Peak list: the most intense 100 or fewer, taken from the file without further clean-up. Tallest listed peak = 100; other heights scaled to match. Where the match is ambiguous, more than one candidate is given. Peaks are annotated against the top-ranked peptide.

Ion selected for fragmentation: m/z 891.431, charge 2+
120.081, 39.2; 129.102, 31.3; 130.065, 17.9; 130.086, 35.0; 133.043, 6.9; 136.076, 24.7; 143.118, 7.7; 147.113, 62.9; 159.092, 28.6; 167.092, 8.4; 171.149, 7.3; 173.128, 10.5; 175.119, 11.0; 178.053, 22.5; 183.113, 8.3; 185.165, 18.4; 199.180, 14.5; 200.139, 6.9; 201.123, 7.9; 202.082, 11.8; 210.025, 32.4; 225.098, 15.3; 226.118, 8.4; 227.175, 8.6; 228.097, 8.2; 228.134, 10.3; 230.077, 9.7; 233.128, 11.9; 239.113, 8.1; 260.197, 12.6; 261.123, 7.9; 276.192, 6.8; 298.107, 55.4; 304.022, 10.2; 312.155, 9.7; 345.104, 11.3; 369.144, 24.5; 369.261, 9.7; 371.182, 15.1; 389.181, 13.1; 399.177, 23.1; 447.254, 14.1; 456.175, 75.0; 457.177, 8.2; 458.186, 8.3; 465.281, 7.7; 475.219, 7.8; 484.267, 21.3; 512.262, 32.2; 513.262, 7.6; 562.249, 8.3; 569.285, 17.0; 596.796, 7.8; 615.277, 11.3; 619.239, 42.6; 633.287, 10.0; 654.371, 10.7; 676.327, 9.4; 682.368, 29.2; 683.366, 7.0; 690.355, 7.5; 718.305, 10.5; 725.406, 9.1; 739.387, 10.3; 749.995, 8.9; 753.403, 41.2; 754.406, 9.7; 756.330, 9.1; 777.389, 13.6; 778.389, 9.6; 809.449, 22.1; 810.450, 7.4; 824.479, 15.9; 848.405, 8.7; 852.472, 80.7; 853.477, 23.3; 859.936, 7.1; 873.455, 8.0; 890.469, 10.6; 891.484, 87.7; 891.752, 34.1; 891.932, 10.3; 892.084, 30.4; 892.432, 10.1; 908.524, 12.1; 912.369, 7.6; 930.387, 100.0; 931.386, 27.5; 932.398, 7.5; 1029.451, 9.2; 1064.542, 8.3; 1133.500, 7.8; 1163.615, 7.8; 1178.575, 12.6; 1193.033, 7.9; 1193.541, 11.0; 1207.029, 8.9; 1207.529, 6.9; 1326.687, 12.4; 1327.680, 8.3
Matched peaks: 147.113: y1 +K | 298.107: y2 +C(+47.98) | 369.144: y3 +A | 456.175: y4 +S | 619.239: y5 +Y | 718.305: y6 +V | 930.387: y8 +PD | 1029.451: y9 +V | 399.177: b4 | 512.262: b5 +I | 569.285: b6 +G | 682.368: b7 +I | 753.403: b8 +A | 852.472: b9 +V | 1064.542: b11 +PD | 1163.615: b12 +V | 1326.687: b13 +Y | 129.102: y1-H2O | 130.086: y1-NH3 | 912.369: y8-H2O | 371.182: a4 | 484.267: a5 | 654.371: a7 | 725.406: a8 | 824.479: a9 | 312.155: VPD internal | 475.219: PDVY internal | 562.249: PDVYS internal | 633.287: PDVYSA internal | 120.081: imm. F | 136.076: imm. Y | 457.177: y4 13C | 513.262: b5 13C | 683.366: b7 13C | 754.406: b8 13C | 853.477: b9 13C | 931.386: y8 13C | 1327.680: b13 13C
Peptide matches: {"GFGHIGIAVPDVYSAC(+47.98)K": "90%"}
Modifications: trioxidation on C16
Elemental formula: C79H120N20O25S
Monoisotopic mass: 1780.8454 Da
Explained intensity: 55%
Backbone bonds with an ion: 12 of 16
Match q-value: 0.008
Species: Homo sapiens
Observed mass: 1780.847 Da
Residues the ladder does not order: G1-H4, P10-D11

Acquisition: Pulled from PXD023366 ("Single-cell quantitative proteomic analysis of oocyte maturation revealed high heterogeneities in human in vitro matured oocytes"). The sample under study is from Homo sapiens. Recorded for this sample: material: oocyte (single cell); time: metaphase II; treatment: in vitro maturation. Enzyme used for proteolysis: trypsin. For these measurements the instrument was Q Exactive HF and fragmentation was done by HCD.